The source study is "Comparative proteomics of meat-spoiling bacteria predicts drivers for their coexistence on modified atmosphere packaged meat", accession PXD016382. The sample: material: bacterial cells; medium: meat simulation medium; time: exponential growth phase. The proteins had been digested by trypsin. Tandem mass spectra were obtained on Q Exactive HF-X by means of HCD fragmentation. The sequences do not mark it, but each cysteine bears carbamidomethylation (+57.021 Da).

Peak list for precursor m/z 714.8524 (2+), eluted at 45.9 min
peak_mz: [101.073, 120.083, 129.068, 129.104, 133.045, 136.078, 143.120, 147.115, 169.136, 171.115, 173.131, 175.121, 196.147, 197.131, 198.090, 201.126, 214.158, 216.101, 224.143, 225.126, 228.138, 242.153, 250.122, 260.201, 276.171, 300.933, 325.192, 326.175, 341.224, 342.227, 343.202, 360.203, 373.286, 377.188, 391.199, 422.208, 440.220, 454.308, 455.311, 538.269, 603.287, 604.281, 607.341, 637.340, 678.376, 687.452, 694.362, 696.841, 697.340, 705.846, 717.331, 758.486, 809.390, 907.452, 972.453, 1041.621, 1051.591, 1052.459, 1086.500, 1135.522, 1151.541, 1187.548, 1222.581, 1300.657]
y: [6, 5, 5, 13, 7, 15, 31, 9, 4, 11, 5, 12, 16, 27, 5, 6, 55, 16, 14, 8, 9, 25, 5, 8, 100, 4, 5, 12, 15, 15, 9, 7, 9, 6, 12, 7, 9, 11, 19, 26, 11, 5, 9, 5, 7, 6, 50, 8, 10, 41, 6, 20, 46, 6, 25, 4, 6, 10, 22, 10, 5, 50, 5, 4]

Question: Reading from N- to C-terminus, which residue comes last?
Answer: Arginine, written R.

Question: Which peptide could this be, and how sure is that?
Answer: QLTNYDGVFDTR (99%)

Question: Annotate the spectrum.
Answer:
175.121  y_1
276.171  y_2
391.199  y_3
538.269  y_4
637.340  y_5
694.362  y_6
809.390  y_7
972.453  y_8
1086.500  y_9
1187.548  y_10
242.153  b_2
343.202  b_3
224.143  b_2-H2O
225.126  b_2-NH3
325.192  b_3-H2O
326.175  b_3-NH3
440.220  b_4-NH3
603.287  b_5-NH3
717.331  b_6-H2O
1135.522  b_10-H2O
101.073  a_1
214.158  a_2
705.846  p-H2O^2
198.090  internal TN-H2O
216.101  internal TN
120.083  F immonium
136.078  Y immonium

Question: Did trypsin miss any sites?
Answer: None present.

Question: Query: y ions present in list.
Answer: y1, y2, y3, y4, y5, y6, y7, y8, y9 and y10.